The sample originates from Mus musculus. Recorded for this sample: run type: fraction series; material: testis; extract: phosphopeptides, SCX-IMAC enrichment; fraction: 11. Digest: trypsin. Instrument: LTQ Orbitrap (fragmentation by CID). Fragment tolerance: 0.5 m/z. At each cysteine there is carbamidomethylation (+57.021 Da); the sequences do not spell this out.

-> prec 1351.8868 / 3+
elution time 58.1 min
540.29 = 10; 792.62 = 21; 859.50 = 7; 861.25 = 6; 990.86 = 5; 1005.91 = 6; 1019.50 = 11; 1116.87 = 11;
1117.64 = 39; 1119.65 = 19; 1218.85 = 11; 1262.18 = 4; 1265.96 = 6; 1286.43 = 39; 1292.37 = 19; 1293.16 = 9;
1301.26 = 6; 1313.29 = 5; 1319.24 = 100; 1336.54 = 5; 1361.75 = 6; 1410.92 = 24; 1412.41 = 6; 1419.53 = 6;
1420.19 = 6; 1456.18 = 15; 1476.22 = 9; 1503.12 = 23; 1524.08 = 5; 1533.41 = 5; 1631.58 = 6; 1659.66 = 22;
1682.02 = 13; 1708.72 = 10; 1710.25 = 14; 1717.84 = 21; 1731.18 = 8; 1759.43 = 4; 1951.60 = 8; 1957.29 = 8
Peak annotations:
540.29,y_5+
792.62,y_7+
1117.64,y_10+
990.86,y_17++
1262.18,y_22++
1419.53,y_24++
1682.02,y_28++
1412.41,b_23++
1631.58,b_27++
1019.50,y_10-H3PO4+
1524.08,y_14-H3PO4+
1005.91,y_18-H3PO4++
1420.19,b_24-H3PO4++
1708.72,b_29-H3PO4++
1119.65,y_19++ or b_10-H3PO4+
1319.24,p-H3PO4+++
Candidates, best first:
1) FTVDLDS[+79.9663]DEDFS[+79.9663]GLDEKDEDEDFLPLDAT[+79.9663]PPKAK (60%)
2) FT[+79.9663]VDLDSDEDFS[+79.9663]GLDEKDEDEDFLPLDAT[+79.9663]PPKAK (10%)
3) FT[+79.9663]VDLDS[+79.9663]DEDFSGLDEKDEDEDFLPLDAT[+79.9663]PPKAK (5%)